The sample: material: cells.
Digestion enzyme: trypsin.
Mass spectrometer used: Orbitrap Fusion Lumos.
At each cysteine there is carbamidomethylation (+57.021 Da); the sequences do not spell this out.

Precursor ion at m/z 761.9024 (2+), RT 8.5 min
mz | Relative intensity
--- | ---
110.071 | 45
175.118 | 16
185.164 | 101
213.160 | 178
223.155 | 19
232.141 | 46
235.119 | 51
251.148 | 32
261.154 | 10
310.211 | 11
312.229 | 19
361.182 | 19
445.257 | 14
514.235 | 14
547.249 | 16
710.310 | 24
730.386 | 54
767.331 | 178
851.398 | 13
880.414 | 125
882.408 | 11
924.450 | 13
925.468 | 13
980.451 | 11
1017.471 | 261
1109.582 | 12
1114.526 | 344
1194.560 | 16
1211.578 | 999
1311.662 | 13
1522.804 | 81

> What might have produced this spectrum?
* IVVPPHLGYGEEGR: almost certain

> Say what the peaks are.
175.118: y1, 232.141: y2, 361.182: y3, 547.249: y5, 710.310: y6, 767.331: y7, 880.414: y8, 1017.471: y9, 1114.526: y10, 1211.578: y11, 213.160: b2, 312.229: b3, 1194.560: y11-NH3, 185.164: a2, 1522.804: precursor, 223.155: int HL-CO, 235.119: int PH, 251.148: int HL, 445.257: int PPHL, 110.071: H immonium

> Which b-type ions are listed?
b2 and b3.

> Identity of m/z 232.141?
The peak at m/z 232.141 comes from y2, that is, the last 2 residues (GR), charge 1+.